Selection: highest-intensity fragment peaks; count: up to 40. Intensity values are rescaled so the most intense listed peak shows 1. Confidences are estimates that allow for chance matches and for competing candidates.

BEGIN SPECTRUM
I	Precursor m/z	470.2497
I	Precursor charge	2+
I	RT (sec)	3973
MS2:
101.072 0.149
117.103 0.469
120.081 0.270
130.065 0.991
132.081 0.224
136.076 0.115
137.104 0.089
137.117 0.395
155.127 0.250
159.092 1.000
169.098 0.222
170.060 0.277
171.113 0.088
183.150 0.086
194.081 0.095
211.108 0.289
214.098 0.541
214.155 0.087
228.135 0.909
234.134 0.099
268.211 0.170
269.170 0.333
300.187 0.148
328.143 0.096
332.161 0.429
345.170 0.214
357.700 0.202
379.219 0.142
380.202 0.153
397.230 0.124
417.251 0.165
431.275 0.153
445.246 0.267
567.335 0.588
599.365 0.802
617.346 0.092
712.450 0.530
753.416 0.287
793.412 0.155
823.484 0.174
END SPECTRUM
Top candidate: WWGLQNK[Label:13C(6)15N(2)] (99%)
Molecular formula: C39[13C]6H62N10[15N]2O10; Theoretical neutral mass: 938.4854 Da; Matched intensity: 31%; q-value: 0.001; Protein: Phosphatidylinositol transfer protein alpha isoform (PITPNA, Q00169); Protein positions: 202-208; Precursor neutral mass: 938.485 Da
Interpreted peaks: 159.09 (imm W), 567.34 (y5), 137.12 (y1-18), 269.17 (y2), 753.42 (y6), 155.13 (y1), 345.17 (a2), 380.20 (y3-17), 101.07 (imm Q), 379.22 (y3-18), 397.23 (y3)

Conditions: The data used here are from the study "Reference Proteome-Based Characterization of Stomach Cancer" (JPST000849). This one is from Homo sapiens. The proteins were cleaved with trypsin. Run on Q Exactive, fragmented with HCD.